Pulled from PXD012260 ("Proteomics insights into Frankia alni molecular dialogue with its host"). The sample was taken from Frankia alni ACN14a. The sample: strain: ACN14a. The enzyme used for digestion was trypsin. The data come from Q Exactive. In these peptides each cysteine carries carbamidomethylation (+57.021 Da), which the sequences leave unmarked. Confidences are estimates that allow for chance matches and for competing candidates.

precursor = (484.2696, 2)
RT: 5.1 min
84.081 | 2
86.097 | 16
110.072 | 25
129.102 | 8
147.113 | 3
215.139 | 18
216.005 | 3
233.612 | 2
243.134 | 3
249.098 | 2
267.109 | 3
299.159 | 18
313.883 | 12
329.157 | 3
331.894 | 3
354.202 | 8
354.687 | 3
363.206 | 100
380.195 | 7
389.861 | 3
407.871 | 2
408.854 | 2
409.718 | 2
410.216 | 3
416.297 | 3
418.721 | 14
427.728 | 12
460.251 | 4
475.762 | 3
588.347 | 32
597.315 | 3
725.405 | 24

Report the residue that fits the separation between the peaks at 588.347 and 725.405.
Here the gap is 137.058, a match for histidine (H) with its residue mass of 137.059.

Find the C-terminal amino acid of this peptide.
The residue is lysine (K).

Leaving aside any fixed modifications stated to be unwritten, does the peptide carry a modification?
Modifications to report: none.

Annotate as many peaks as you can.
147.113  y1
416.297  y3
588.347  y5
725.405  y6
363.206  y6^2+
427.728  y7^2+
243.134  b2
380.195  b3
129.102  y1-H2O
354.202  y6-H2O^2+
418.721  y7-H2O^2+
215.139  a2
475.762  p-NH3^2+
249.098  int. EH-H2O
267.109  int. EH
329.157  int. GDR
84.081  Imm-K-NH3
86.097  Imm-L/I
110.072  Imm-H

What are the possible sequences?
LEHGDRIK
Probability: 99%
Alternative assignments: none found

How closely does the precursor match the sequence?
Using the theoretical m/z of 484.2696, one obtains an error of 0.0 ppm.

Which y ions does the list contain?
y1, y3, y5, y6 and y7.

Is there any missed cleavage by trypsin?
No cut occurred after R6, so the count is 1.

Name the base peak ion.
The peak at m/z 363.206 belongs to y6^2+, i.e. the last 6 residues (HGDRIK), charge 2+.